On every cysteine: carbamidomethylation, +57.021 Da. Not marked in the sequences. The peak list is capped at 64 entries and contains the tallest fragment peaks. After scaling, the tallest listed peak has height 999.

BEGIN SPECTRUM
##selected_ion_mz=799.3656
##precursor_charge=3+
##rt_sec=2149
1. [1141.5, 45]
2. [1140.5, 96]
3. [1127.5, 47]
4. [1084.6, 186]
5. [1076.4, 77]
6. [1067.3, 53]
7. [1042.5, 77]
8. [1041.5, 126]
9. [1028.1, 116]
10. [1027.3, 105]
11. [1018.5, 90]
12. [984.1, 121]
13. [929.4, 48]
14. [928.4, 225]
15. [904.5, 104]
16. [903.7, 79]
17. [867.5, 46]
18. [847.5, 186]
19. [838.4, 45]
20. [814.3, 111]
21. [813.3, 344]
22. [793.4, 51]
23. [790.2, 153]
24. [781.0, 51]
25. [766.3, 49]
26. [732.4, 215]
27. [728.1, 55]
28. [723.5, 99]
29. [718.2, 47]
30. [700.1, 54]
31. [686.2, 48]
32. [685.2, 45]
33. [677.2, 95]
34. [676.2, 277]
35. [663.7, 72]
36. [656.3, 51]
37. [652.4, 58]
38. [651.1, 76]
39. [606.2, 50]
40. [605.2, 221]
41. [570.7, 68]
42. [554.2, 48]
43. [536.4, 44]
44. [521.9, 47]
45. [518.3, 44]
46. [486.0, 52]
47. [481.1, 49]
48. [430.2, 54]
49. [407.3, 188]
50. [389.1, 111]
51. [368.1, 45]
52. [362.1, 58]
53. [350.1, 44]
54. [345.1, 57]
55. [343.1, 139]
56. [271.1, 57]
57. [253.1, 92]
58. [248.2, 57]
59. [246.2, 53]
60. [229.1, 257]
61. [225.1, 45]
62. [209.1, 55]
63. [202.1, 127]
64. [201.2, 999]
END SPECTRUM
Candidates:
1. DINSCIDDHGEVLDHASETLR	near certain, 99%
Monoisotopic mass: 2395.0710 Da
Explained intensity: 71%
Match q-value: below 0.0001
Protein: Putative endonuclease MutS2 (mutSB, P94545)
Protein's organism: Bacillus subtilis
Observed mass: 2395.075 Da
Stretches of unproven order: D1-I2, C5-I6, G10-E11, T19-R21
Peaks accounted for: {"a2": 201.2, "y7": 813.3, "y6": 676.2, "b2": 229.1, "y8": 928.4, "y5": 605.2, "y13²⁺": 732.4, "y7²⁺": 407.3, "y15²⁺": 847.5, "y19²⁺": 1084.6, "y14²⁺ or a7": 790.2, "b3": 343.1, "y9": 1041.5, "y17²⁺": 984.1, "y7 isotope": 814.3, "y3": 389.1, "y18²⁺": 1027.3, "y19³⁺ or y13-H2O²⁺": 723.5, "y10": 1140.5, "y6 isotope": 677.2, "y18-H2O²⁺": 1018.5, "y9 isotope": 1042.5, "y12²⁺": 663.7, "y10²⁺": 570.7, "y2-NH3": 271.1, "b4": 430.2, "y5 isotope": 606.2, "y8 isotope": 929.4, "b6-NH3": 686.2, "y10 isotope": 1141.5, "y4": 518.3}

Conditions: Species of origin: Bacillus subtilis subsp. subtilis NCIB 3610 = ATCC 6051 = DSM 10. The peptides result from digestion with trypsin. Fragmentation used: HCD. Fragments were measured at unit resolution, so match them within 0.5 m/z.